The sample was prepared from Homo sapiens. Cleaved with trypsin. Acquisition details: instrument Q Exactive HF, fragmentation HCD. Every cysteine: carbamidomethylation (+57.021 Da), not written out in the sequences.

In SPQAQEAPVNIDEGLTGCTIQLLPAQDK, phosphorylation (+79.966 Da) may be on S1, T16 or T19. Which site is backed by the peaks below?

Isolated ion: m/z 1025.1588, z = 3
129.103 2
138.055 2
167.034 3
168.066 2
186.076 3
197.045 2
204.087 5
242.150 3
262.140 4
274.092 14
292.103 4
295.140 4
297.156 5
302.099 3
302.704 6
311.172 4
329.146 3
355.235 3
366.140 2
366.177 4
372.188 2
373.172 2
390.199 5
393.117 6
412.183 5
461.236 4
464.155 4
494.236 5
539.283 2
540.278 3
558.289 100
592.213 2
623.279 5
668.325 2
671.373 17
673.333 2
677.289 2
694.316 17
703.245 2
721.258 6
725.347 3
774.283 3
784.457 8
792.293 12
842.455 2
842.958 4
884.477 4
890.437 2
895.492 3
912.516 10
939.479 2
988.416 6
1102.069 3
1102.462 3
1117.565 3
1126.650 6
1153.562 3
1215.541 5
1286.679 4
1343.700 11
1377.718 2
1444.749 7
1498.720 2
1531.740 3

S1 accounts for b3 at 393.117, b7 at 792.293 and b9 at 988.416, which T16 cannot do. Ion(s) b3 at 393.117, b7 at 792.293 and y12 at 1343.700: match for S1, no match for T19. The modification resides on S1; written in full, S[Phospho]PQAQEAPVNIDEGLTGCTIQLLPAQDK.

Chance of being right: 99%
Annotation: {"y2": 262.14, "y3": 390.20, "y4": 461.24, "y5": 558.29, "y6": 671.37, "y7": 784.46, "y8": 912.52, "y10": 1126.65, "y11": 1286.68, "y12": 1343.70, "y13": 1444.75, "b3": 393.12, "b4": 464.16, "b5": 592.21, "b6": 721.26, "b7": 792.29, "b9": 988.42, "b10": 1102.46, "b11": 1215.54, "y1-H2O": 129.10, "y3-H2O": 372.19, "y3-NH3": 373.17, "y5-H2O": 540.28, "y8-NH3": 895.49, "b3-H3PO4": 295.14, "b4-H3PO4": 366.18, "b5-H3PO4": 494.24, "b6-H3PO4": 623.28, "b6-H2O": 703.25, "b7-H3PO4": 694.32, "b7-H2O": 774.28, "b9-H3PO4": 890.44, "b11-H3PO4": 1117.57, "b15-H3PO4": 1531.74, "internal IQ": 242.15, "internal PQA": 297.16, "internal DEG": 302.10, "internal PVN": 311.17, "internal AQE": 329.15, "internal IQL": 355.24, "internal PAQD": 412.18, "internal PVNID": 539.28, "internal PVNIDE": 668.33}